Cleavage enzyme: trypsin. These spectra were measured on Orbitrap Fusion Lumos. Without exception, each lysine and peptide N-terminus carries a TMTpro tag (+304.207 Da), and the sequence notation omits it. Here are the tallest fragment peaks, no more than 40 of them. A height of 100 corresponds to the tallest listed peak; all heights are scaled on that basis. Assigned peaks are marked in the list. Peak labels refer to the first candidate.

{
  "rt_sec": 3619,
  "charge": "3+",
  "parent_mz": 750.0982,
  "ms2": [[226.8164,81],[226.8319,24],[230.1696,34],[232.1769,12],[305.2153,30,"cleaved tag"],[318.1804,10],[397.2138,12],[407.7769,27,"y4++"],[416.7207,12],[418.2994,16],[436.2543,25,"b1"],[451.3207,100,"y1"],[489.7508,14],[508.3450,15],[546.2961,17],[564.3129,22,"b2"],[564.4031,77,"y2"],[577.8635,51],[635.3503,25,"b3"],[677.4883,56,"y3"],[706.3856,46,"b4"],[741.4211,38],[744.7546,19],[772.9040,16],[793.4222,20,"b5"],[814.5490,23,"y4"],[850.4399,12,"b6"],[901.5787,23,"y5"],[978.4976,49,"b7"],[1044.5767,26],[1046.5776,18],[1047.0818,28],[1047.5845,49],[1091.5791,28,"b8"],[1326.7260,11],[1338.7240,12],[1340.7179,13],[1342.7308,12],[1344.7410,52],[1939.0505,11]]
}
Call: MQAASGQLQQSHLLK [99%]
Modifications: only the fixed ones
Formula: C85[13C]14H168N24[15N]4O28S
Theoretical neutral mass: 2247.2655 Da
Precursor error: +3.2 ppm
Share of listed intensity explained: 48%
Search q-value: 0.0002
Stretches of unproven order: none